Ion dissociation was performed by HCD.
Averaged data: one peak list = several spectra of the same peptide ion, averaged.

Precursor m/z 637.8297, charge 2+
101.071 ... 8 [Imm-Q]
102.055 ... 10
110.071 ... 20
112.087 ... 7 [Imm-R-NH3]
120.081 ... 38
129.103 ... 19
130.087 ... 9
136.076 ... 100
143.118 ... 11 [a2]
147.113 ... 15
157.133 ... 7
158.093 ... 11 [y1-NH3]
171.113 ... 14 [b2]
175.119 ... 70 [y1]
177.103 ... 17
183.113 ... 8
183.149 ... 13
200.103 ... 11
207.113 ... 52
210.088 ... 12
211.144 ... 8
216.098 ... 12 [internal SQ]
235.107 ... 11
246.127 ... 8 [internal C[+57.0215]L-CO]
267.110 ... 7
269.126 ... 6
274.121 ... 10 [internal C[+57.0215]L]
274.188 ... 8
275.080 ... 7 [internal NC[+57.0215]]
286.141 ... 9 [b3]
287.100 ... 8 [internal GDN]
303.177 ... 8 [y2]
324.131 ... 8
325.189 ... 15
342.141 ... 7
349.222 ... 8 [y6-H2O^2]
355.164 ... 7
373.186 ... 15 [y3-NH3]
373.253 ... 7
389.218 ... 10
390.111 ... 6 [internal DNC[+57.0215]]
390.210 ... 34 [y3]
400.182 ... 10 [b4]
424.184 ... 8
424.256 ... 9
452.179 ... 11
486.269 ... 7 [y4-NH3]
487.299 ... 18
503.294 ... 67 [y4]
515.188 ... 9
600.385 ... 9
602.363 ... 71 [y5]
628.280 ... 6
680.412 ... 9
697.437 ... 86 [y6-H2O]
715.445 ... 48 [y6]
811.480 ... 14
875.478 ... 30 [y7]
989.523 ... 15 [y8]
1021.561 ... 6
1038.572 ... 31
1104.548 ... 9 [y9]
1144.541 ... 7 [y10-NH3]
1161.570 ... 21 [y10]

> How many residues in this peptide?
Peptide length = 11 residues.

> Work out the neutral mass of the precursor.
1273.645 Da, i.e. (m/z − 1.00728) × 2.

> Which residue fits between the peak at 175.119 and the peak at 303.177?
The gap equals 128.058 and corresponds to glutamine (Q), which has a residue mass of 128.059.

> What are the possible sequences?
{"LGDNC[+57.0215]LVLSQR": "very strong"}

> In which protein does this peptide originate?
1,2-phenylacetyl-CoA epoxidase, subunit C (paaC, P76079), residues 11 to 21.

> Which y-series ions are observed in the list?
y1, y2, y3, y4, y5, y6, y7, y8, y9 and y10.

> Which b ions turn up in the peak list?
b2, b3 and b4.